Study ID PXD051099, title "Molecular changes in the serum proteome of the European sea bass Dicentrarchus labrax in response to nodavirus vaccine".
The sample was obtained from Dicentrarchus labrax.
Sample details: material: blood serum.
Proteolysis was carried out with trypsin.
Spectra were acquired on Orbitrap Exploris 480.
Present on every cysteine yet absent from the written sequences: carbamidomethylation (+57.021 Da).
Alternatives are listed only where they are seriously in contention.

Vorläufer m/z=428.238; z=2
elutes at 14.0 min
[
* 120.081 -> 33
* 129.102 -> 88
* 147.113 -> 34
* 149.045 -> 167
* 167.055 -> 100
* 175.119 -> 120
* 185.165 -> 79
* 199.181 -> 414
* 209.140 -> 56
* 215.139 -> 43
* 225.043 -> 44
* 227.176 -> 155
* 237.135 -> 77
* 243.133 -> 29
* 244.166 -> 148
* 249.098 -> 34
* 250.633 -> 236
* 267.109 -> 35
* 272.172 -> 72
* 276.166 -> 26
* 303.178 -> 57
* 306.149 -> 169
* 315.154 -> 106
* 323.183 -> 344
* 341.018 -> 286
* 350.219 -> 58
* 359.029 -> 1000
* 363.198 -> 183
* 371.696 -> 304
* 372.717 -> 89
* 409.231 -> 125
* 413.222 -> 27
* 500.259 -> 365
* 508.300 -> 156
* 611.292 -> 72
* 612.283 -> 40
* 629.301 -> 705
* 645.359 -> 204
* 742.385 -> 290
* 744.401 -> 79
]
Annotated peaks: 175.119 -> y1 +R | 276.166 -> y2 +T | 363.198 -> y3 +S | 500.259 -> y4 +H | 250.633 -> y4++ | 629.301 -> y5 +E | 315.154 -> y5++ | 742.385 -> y6 +L | 371.696 -> y6++ | 227.176 -> b2 +IL | 611.292 -> y5-H2O | 306.149 -> y5-H2O++ | 199.181 -> a2 | 215.139 -> LE-CO internal | 243.133 -> LE internal | 249.098 -> EH-H2O internal | 267.109 -> EH internal
Best match: ILEHSTR [99%]
PTMs: none
Molecular formula: C36H62N12O12
Monoisotopic mass: 854.4610 Da
Share of listed intensity explained: 49%
Bonds covered: 6 of 6
Termini: one end was not made by the enzyme
Residues the ladder does not order: none